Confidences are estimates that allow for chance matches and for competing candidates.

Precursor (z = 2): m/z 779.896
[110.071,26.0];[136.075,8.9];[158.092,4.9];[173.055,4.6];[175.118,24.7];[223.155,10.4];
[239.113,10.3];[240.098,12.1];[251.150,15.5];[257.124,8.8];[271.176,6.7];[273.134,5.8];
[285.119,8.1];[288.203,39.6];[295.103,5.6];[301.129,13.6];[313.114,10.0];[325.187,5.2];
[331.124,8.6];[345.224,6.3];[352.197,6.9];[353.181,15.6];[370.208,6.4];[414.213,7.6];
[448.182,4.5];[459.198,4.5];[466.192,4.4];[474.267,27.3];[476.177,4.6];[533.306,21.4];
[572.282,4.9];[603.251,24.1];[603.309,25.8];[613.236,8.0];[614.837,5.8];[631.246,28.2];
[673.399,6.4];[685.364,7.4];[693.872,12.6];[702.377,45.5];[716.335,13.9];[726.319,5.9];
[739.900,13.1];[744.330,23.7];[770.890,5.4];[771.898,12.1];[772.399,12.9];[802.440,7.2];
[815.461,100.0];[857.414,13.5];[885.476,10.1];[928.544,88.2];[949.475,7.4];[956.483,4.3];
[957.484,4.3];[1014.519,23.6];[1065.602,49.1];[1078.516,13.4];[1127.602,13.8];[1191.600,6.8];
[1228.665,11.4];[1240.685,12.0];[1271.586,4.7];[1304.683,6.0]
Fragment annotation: 175.118 [y1 +R]; 288.203 [y2 +L]; 474.267 [y4 +GE]; 603.309 [y5 +E]; 702.377 [y6 +V]; 815.461 [y7 +L]; 928.544 [y8 +L]; 1065.602 [y9 +H]; 533.306 [y9++]; 1228.665 [y10 +Y]; 614.837 [y10++]; 693.872 [y12++ +GT]; 173.055 [b2 +GD]; 331.124 [b4 +GT]; 631.246 [b6 +YH]; 744.330 [b7 +L]; 857.414 [b8 +L]; 956.483 [b9 +V]; 1271.586 [b12 +EGE]; 158.092 [y1-NH3]; 271.176 [y2-NH3]; 313.114 [b4-H2O]; 476.177 [b5-H2O]; 613.236 [b6-H2O]; 726.319 [b7-H2O]; 603.251 [a6]; 716.335 [a7]; 770.890 [precursor-H2O++]; 223.155 [internal HL-CO]; 251.150 [internal HL]; 273.134 [internal YH-CO]; 301.129 [internal YH]; 414.213 [internal YHL]; 459.198 [internal GTYH]; 110.071 [imm. H]; 136.075 [imm. Y]; 957.484 [b9 M+1]
Candidate sequences:
* GDGTYHLLVEGELR (0.99)
Mods: none
Calculated monoisotopic mass: 1557.7787 Da
Share of listed intensity explained: 74%
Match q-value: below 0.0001
Measured neutral mass: 1557.777 Da
Residues whose order the peaks leave open: G1-D2, G3-T4, G11-E12

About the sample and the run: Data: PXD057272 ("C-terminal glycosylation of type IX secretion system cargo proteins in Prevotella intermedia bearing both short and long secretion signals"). Species: Prevotella intermedia ATCC 25611 = DSM 20706. Experimental condition: strain: ATCC 25611; medium: brain-heart infusion and tryptic soy broth with hemin, vitamin K and cysteine; time: 24 h growth. Proteolysis was carried out with trypsin. Which instrument? Orbitrap Fusion Lumos.